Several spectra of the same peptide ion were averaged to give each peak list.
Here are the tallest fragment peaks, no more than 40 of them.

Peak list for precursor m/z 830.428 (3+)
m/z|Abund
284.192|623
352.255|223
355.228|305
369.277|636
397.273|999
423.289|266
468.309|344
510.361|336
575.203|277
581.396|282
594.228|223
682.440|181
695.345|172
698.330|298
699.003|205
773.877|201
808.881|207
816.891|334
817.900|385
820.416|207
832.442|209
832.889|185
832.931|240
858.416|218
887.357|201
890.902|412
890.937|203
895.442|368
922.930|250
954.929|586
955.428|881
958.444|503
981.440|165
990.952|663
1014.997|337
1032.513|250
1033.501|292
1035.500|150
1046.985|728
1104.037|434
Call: GLLLLAEM(ox)SSAGNLAHGDYTAAAVK - probable
Modifications: oxidation on M8
Elemental formula: C108H177N29O36S
Share of listed intensity explained: 55%
Cleavages seen: 7 of 24
Order taken from the database: G1-L3, E7-M8, S9-A15, G17-K25
Matched peaks: b3 at 284.19, a4 at 369.28, b4 at 397.27, b5 at 510.36, b6 at 581.40, y17^2 at 816.89, b17-NH3^2 at 817.90, y8-H2O at 820.42, y9 at 895.44, y19-CH4SO^2 at 922.93, y19^2 at 954.93, y19^2 isotope at 955.43, y20-H2O^2 at 981.44, y21-CH4SO^2 at 1015.00, y10 at 1032.51, y10 isotope at 1033.50, y21^2 at 1046.99

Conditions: Organism: Zea mays. Method used for fragmentation: CID.